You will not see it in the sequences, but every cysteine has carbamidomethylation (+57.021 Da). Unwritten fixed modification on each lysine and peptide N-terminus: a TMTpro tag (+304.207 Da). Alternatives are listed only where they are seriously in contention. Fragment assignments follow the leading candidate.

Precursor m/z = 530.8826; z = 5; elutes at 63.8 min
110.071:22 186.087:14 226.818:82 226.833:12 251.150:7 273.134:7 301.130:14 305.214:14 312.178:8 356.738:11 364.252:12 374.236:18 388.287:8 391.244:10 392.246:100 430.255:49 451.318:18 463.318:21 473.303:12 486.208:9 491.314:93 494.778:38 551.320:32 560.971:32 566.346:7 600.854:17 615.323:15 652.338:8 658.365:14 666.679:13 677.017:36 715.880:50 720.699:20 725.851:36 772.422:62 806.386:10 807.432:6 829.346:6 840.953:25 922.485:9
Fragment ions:
y(1): 451.318
y(2): 566.346
y(4)^2: 430.255
y(5)^2: 494.778
y(6)^2: 551.320
y(7)^2: 600.854
y(8)^2: 658.365
y(9)^2: 715.880
y(10)^2: 772.422
y(11)^2: 840.953
y(11)^3: 560.971
y(12)^2: 922.485
y(12)^3: 615.323
y(14)^3: 677.017
y(15)^3: 720.699
b(1): 392.246
b(2): 491.314
b(5): 807.432
b(10)^2: 725.851
b(2)-H2O: 473.303
a(1): 364.252
a(2): 463.318
internal GQ: 186.087
internal HL: 251.150
internal YH-CO: 273.134
internal YH: 301.130
internal GQYH: 486.208
imm(H): 110.071
cleaved tag: 305.214
Leading candidate: SVMGQYHLDDVLEHRDK
Conf.: 0.99
Mods: only the fixed ones
Monoisotopic mass: 2649.3830 Da
Mass error: -2.4 ppm
Cleavages seen: 14 of 16
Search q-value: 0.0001
Protein match: Band 7 protein (Bd2304, Q6MKS9)
Location: 116-132
Precursor neutral mass: 2649.377 Da
Residues the ladder does not order: G4-Q5, H14-R15

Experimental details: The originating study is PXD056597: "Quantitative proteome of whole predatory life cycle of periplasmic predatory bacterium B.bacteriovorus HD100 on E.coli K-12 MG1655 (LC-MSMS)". Species: Bdellovibrio bacteriovorus HD100. The peptides come from proteins digested with trypsin. Spectra from Orbitrap Fusion Lumos.